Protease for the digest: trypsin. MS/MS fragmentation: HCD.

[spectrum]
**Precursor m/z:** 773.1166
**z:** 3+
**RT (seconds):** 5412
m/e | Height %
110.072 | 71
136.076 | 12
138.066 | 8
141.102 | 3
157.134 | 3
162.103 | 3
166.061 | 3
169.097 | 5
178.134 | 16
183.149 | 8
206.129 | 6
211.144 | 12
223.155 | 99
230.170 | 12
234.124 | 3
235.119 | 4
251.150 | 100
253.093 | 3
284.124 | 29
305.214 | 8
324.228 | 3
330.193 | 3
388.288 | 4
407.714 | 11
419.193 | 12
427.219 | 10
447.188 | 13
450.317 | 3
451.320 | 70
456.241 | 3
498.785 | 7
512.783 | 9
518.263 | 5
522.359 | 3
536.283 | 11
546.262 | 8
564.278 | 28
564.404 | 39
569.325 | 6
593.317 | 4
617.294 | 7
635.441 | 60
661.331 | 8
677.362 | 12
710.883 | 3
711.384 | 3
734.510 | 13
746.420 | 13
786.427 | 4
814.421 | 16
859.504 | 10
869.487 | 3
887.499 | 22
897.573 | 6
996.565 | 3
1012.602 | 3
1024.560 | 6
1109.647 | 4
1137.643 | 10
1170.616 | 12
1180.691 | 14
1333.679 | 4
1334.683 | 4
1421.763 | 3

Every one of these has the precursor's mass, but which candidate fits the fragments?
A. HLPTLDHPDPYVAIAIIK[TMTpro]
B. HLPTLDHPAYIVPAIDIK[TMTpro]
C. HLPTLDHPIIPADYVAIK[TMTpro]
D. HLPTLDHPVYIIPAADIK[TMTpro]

Select C (HLPTLDHPIIPADYVAIK[TMTpro]). Matches among the b and y ions: 7 for A, 7 for B, 17 for C and 7 for D.

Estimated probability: 0.95
Peak assignments:
imm. H 110.07
imm. Y 136.08
int. PA-CO 141.10
int. PA 169.10
int. LP-CO 183.15
int. LP 211.14
a2 223.16
int. HP 235.12
b2 251.15
int. DH 253.09
int. PAD 284.12
cleaved tag 305.21
int. PII 324.23
b3-H2O 330.19
b7^2+ 407.71
int. PTLD 427.22
int. PADY 447.19
y1 451.32
b8^2+ 456.24
b9^2+ 512.78
int. PTLDH 564.28
y2 564.40
b10^2+ 569.33
int. PADYVA 617.29
y3 635.44
int. PTLDHP 661.33
b6 677.36
b13^2+ 710.88
b13^2+ 13C 711.38
y4 734.51
a7 786.43
b7 814.42
y5 897.57
a9 996.57
y6 1012.60
b9 1024.56
a10 1109.65
b10 1137.64
y8 1180.69